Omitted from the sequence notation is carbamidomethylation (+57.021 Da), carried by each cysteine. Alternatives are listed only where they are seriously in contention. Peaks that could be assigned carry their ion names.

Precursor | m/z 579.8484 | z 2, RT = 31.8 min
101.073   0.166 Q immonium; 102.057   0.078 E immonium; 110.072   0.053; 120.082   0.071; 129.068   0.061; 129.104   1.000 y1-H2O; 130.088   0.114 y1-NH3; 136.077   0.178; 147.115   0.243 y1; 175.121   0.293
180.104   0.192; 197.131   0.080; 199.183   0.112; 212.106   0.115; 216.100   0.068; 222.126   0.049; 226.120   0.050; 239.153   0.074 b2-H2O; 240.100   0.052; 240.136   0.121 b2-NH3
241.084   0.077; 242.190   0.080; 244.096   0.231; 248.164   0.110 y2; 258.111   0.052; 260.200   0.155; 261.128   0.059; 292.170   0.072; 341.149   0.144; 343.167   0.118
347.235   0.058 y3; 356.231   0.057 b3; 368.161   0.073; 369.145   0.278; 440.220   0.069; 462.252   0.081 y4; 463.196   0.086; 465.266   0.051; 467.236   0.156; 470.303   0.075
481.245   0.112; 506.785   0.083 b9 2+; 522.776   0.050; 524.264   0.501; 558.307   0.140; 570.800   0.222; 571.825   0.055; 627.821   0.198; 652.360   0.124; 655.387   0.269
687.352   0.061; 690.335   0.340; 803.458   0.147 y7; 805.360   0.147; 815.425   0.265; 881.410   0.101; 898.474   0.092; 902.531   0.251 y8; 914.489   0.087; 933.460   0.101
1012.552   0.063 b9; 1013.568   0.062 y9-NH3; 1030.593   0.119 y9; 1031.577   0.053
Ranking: {"KQVIVEDVTK": "near certain, 99%"}
Modified residues: none; Formula: C51H91N13O17; Calculated monoisotopic mass: 1157.6656 Da; Share of listed intensity explained: 32%; Bond coverage: 7 of 9; Measured neutral mass: 1157.682 Da; Peptide ends: one end was not made by the enzyme; Residues the ladder does not order: I4-E6

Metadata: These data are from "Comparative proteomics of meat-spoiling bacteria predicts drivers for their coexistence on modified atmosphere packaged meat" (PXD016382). Experimental condition: material: bacterial cells; medium: meat simulation medium; time: exponential growth phase. Peptides were generated by digestion with trypsin. The instrument was Q Exactive HF-X, and the fragmentation method was HCD.